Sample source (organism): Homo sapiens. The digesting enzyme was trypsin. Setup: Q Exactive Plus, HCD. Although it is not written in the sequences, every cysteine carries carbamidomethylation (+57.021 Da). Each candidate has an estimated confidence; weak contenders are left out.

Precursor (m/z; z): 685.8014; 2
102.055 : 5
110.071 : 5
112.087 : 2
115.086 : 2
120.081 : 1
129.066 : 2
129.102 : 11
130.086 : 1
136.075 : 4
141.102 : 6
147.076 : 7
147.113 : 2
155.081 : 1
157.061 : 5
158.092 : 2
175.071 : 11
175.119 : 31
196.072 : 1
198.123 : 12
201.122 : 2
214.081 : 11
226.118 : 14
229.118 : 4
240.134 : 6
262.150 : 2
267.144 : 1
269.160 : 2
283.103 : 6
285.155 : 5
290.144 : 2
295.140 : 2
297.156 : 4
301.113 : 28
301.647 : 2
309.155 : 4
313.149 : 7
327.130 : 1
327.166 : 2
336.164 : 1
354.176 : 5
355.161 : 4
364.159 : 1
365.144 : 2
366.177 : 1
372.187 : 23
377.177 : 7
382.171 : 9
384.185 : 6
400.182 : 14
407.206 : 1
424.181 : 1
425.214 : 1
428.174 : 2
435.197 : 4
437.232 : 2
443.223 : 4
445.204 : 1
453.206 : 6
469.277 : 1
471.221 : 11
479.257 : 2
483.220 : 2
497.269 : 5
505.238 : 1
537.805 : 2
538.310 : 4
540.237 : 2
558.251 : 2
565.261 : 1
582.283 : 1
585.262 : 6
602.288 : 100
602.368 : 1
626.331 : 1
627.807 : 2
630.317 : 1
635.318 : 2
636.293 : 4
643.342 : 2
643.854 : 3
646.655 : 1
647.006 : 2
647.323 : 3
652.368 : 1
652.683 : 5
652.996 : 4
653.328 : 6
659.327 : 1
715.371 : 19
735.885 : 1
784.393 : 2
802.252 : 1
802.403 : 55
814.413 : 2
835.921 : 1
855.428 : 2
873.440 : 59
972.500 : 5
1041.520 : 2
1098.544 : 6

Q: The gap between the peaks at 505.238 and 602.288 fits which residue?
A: The match is proline (P): gap 97.050, residue mass 97.053.

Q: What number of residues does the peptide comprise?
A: The peptide has 13 residues.

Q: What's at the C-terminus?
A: The residue is arginine (R).

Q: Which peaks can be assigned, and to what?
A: 112.09: imm. R-NH3, 147.08: a2, 157.06: b2-H2O, 158.09: y1-NH3, 175.07: b2, 175.12: y1, 198.12: internal PQ-CO, 201.12: internal SL, 214.08: b3-H2O, 226.12: internal PQ, 290.14: y2, 295.14: internal PQS-H2O, 301.11: b4-H3PO4, 313.15: internal PQS, 377.18: y3, 400.18: b5-H3PO4, 428.17: internal PQSD, 471.22: b6-H3PO4, 505.24: y4, 558.25: b7-H3PO4, 585.26: y5-NH3, 602.29: y5, 715.37: y6, 784.39: y7-H2O, 802.40: y7, 855.43: y8-H2O, 873.44: y8, 972.50: y9, 1041.52: y10-H3PO4, 1098.54: y11-H3PO4

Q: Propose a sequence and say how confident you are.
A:
* SSGS[Phospho]VASLPQSDR	95%

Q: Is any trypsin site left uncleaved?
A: Zero.

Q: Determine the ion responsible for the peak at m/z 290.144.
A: The identity of the m/z 290.144 peak is y2: the last 2 residues (DR), charge 1+.